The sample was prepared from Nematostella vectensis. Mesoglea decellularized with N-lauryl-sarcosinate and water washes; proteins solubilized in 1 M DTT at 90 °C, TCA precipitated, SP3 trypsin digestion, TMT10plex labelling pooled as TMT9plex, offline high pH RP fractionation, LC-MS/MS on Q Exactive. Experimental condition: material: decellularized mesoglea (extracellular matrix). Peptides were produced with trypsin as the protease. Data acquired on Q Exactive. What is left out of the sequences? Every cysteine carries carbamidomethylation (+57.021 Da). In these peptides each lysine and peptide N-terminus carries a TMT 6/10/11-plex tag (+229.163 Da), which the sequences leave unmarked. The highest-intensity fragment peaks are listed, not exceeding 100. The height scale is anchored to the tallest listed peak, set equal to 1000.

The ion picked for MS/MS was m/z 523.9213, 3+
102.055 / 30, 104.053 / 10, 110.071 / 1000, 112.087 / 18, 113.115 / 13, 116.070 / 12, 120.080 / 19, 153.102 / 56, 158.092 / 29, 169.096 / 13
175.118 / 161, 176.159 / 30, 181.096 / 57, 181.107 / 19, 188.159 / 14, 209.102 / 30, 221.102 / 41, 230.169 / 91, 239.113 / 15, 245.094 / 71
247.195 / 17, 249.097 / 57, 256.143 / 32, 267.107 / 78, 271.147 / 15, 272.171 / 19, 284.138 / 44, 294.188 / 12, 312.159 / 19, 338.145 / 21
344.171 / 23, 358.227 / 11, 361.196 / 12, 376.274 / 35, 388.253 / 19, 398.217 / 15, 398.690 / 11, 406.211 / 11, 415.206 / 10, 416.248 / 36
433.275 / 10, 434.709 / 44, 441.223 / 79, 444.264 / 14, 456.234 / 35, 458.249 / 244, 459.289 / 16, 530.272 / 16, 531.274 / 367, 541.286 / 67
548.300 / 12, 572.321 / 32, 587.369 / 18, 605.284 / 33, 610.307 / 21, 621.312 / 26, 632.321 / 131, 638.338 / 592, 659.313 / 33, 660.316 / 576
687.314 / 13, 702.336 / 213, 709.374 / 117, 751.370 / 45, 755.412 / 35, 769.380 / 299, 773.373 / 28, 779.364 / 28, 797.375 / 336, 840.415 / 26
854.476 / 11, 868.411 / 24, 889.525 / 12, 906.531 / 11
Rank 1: WDEHAPM[Oxidation]PWR 0.99
Precursor mass error: +1.5 ppm | Explained intensity: 87% | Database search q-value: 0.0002
Peaks accounted for: 102.06 -> E immonium, 104.05 -> M immonium, 110.07 -> H immonium, 112.09 -> R-NH3 immonium, 158.09 -> y1-NH3, 169.10 -> internal AP, 175.12 -> y1, 181.11 -> internal HA-CO, 209.10 -> internal HA, 230.17 -> tag ion, 239.11 -> internal EH-CO, 245.09 -> internal PM[Oxidation], 249.10 -> internal EH-H2O, 256.14 -> internal PW-CO, 267.11 -> internal EH, 284.14 -> internal PW, 338.15 -> internal EHA, 344.17 -> y2-NH3, 361.20 -> y2, 388.25 -> a1, 416.25 -> b1, 434.71 -> b5 2+, 441.22 -> y3-NH3, 458.25 -> y3, 531.27 -> b2, 541.29 -> y4-CH4SO, 605.28 -> y4, 632.32 -> a3, 638.34 -> y5-CH4SO, 660.32 -> b3, 702.34 -> y5, 709.37 -> y6-CH4SO, 769.38 -> a4, 773.37 -> y6, 779.36 -> b4-H2O, 797.38 -> b4, 840.42 -> a5, 868.41 -> b5